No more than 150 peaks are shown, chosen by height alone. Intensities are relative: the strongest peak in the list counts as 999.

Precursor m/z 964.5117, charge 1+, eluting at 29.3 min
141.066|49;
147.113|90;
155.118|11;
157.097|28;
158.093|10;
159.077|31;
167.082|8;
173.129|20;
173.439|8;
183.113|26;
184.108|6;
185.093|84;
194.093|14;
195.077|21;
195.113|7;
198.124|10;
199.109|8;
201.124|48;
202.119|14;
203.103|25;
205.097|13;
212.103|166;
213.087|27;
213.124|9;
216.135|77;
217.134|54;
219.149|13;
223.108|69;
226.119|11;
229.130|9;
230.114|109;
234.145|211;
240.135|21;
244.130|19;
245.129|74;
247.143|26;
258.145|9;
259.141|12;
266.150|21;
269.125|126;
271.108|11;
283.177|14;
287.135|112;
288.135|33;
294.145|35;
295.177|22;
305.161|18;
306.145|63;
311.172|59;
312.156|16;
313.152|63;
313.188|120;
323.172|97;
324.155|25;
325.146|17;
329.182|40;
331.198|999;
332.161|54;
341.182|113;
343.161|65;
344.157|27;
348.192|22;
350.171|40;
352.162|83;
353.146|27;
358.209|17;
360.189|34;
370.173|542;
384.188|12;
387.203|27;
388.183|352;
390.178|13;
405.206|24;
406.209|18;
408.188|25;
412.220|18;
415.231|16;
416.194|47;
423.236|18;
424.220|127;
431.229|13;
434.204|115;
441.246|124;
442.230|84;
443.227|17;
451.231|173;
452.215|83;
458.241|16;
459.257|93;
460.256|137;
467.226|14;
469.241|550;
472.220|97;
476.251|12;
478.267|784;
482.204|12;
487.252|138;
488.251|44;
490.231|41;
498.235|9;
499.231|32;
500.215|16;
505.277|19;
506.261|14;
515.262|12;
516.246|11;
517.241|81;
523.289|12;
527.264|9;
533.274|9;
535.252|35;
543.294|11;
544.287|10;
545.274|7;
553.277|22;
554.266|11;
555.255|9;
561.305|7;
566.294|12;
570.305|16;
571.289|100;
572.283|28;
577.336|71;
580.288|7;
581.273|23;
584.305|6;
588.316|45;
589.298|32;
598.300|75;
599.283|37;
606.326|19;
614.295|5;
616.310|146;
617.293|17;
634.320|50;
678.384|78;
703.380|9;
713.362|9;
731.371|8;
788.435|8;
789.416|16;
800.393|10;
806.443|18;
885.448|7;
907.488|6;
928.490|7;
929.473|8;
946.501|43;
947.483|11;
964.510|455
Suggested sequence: GTQTVFPSK (very high)
Chemical formula: C43H69N11O14 | Calculated mass: 963.5025 Da | Precursor error: +1.9 ppm | Backbone bonds with an ion: 8 of 8 | Species: Homo sapiens
What each peak is: 147.113 y1 | 234.145 y2 | 331.198 y3 | 478.267 y4 | 577.336 y5 | 678.384 y6 | 806.443 y7 | 907.488 y8 | 159.077 b2 | 287.135 b3 | 388.183 b4 | 487.252 b5 | 634.320 b6 | 731.371 b7 | 216.135 y2-H2O | 313.188 y3-H2O | 460.256 y4-H2O | 788.435 y7-H2O | 789.416 y7-NH3 | 370.173 b4-H2O | 469.241 b5-H2O | 616.310 b6-H2O | 617.293 b6-NH3 | 713.362 b7-H2O | 800.393 b8-H2O | 259.141 a3 | 360.189 a4 | 459.257 a5 | 606.326 a6 | 703.380 a7 | 946.501 precursor-H2O | 947.483 precursor-NH3 | 964.510 precursor | 157.097 int(PS-CO) | 167.082 int(PS-H2O) | 173.129 int(TV-CO) | 183.113 int(TV-H2O) | 185.093 int(PS) | 201.124 int(TV) | 202.119 int(TQ-CO) | 212.103 int(TQ-H2O) | 217.134 int(FP-CO) | 219.149 int(VF-CO) | 230.114 int(TQ) | 245.129 int(FP) | 247.143 int(VF) | 311.172 int(QTV-H2O) | 329.182 int(QTV) | 332.161 int(FPS) | 348.192 int(TVF) | 431.229 int(VFPS) | 476.251 int(QTVF) | 488.251 b5 isotope

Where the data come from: Source organism: Homo sapiens. No protease was used to prepare these peptides. Instrument: Orbitrap Fusion.